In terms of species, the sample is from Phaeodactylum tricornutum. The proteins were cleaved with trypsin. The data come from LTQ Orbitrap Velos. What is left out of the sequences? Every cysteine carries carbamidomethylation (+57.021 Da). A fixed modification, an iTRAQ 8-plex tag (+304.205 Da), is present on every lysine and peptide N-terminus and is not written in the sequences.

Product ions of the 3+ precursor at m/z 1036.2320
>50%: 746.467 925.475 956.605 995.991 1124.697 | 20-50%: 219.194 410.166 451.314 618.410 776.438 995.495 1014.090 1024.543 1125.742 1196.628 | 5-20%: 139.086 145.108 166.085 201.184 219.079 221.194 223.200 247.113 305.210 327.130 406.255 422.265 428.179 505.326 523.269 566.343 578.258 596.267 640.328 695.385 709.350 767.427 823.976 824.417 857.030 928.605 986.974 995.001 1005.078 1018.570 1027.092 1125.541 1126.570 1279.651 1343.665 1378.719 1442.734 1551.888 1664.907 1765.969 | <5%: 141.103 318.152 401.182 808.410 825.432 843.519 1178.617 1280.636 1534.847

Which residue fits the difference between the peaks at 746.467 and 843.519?
The difference is 97.052, which corresponds to proline (P), residue mass 97.053.

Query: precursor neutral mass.
Computed: 3105.674 Da. Method: (m/z − 1.00728) × 3.

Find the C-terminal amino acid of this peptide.
K, that is, lysine.

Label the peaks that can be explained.
451.314 [y(1) +K], 566.343 [y(2) +D], 695.385 [y(3) +E], 824.417 [y(4) +E], 925.475 [y(5) +T], 1024.543 [y(6) +V], 1196.628 [y(8) +AT], 1343.665 [y(9) +M[Oxidation]], 1442.734 [y(10) +V], 406.255 [b(1) +T], 505.326 [b(2) +V], 618.410 [b(3) +L], 746.467 [b(4) +Q], 843.519 [b(5) +P], 956.605 [b(6) +L], 1124.697 [b(8) +PA], 1178.617 [y(8)-18], 1534.847 [b(12)-17], 928.605 [a(6)], 219.079 [internal-M[Oxidation]A], 327.130 [internal-PDN], 428.179 [internal-PDNT], 596.267 [internal-PAPDNT], 640.328 [internal-PDNTIV], 305.210 [intact tag]

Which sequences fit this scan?
* TVLQPLPAPDNTIVM[Oxidation]ATVTEEDK (99%)

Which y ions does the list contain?
y1, y2, y3, y4, y5, y6, y8, y9 and y10.

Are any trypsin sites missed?
No missed sites.

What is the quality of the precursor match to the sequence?
The theoretical value, m/z 1036.2316, yields a relative error of +0.4 ppm.